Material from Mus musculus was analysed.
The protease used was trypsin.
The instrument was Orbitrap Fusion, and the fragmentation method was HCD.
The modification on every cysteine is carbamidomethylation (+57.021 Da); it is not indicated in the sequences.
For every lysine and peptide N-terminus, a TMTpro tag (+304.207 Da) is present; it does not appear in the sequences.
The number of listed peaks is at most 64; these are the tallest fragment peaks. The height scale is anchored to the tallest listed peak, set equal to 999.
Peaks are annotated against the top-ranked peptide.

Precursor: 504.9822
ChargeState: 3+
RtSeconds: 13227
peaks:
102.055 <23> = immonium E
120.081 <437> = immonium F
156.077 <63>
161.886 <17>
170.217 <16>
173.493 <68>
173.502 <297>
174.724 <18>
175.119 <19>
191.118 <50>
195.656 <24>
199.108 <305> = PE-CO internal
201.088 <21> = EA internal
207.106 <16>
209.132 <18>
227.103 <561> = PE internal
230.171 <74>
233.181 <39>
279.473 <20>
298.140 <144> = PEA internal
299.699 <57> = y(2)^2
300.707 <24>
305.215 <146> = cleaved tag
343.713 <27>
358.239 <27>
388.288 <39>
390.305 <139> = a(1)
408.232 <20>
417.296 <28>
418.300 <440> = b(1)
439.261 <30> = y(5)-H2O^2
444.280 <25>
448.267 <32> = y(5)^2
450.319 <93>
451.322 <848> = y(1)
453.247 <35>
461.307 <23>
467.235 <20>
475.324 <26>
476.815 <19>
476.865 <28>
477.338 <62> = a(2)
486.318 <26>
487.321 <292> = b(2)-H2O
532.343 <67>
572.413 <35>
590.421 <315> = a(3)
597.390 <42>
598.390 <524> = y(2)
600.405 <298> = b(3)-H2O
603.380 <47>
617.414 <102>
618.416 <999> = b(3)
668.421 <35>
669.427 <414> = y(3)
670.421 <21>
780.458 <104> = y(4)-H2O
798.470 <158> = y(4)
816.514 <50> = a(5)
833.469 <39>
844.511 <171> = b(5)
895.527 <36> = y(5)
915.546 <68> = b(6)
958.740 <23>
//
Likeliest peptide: ISLPEAFK - very strong
Modifications: only the fixed ones
Calculated mass: 1511.9209 Da
Matched intensity: 81%
Bonds covered: 6 of 7
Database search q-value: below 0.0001
Protein's organism: Mus musculus
Precursor neutral mass: 1511.925 Da
Stretches of unproven order: S2-L3